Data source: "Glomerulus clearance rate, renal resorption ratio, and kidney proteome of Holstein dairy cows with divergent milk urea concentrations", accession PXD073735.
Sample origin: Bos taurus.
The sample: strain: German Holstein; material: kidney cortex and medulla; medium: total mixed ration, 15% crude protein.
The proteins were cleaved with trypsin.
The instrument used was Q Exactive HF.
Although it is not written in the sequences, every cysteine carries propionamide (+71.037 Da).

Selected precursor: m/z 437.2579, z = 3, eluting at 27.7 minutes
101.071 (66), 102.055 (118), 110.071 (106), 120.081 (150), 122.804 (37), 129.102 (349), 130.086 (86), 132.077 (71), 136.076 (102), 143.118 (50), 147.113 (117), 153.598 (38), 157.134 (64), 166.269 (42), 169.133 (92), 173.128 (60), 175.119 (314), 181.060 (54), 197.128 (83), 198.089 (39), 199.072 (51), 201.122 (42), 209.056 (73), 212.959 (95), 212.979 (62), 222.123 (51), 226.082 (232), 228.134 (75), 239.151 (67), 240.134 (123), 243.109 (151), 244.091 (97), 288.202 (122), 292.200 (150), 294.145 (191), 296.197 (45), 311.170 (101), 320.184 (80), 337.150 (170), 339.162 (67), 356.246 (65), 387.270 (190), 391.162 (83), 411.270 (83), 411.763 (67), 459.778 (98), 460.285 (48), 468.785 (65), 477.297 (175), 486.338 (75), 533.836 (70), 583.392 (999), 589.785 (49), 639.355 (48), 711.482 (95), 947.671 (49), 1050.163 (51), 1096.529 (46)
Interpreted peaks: 175.119 = y1 +R | 288.202 = y2 +L | 387.270 = y3 +V | 486.338 = y4 +V | 583.392 = y5 +P | 292.200 = y5++ | 711.482 = y6 +K | 356.246 = y6++ | 477.297 = y8++ +NQ | 533.836 = y9++ +I | 244.091 = b2 +EN | 411.763 = y7-NH3++ | 468.785 = y8-NH3++ | 226.082 = b2-H2O | 339.162 = b3-H2O | 102.055 = a1 | 169.133 = PV-CO internal | 197.128 = PV internal | 228.134 = NI internal | 243.109 = NQ internal | 296.197 = PVV internal | 101.071 = imm(Q)
Leading candidate: ENINQKPVVLR (confidence 0.99)
Formula: C57H100N18O17
Calculated monoisotopic mass: 1308.7514 Da
Matched intensity: 53%
Bonds covered: 8 of 10
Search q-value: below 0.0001
Protein match: DnaJ heat shock protein family (Hsp40) member C13 (DNAJC13, A0AAA9SZH0)
Protein positions: 795-805
Measured neutral mass: 1308.752 Da
Order taken from the database: E1-N2, N4-Q5